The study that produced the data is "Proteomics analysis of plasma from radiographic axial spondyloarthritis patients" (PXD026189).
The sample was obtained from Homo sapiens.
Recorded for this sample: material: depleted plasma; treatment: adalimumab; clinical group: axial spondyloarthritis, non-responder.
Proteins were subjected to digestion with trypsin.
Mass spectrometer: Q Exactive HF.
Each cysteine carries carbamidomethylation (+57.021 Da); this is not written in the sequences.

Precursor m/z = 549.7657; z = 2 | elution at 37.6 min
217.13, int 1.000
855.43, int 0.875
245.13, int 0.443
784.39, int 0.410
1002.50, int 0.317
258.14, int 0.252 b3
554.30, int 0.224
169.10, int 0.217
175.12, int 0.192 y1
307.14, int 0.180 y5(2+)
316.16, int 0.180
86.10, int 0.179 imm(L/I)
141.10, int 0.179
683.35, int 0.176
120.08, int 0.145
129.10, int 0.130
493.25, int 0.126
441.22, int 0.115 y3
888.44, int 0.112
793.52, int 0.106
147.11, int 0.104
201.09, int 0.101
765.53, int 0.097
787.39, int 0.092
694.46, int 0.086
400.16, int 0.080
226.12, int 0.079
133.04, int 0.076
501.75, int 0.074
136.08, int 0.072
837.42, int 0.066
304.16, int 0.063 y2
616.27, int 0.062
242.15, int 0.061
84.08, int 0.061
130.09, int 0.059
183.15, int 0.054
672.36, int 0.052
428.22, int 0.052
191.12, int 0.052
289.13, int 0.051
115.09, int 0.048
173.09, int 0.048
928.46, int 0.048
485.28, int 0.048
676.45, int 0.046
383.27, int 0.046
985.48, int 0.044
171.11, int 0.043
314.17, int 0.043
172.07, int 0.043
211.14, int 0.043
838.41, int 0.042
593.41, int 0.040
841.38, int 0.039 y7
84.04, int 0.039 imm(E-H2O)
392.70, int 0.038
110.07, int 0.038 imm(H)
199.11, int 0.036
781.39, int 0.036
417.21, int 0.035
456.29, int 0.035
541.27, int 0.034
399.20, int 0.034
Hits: {"LSGVEDGHQ(+0.98)R": "20%", "LGAMTSMVCK isolated at M+1": "10%", "none of these": "70%"}
The fragments do not clearly separate these candidates.
Precursor neutral mass: 1097.517 Da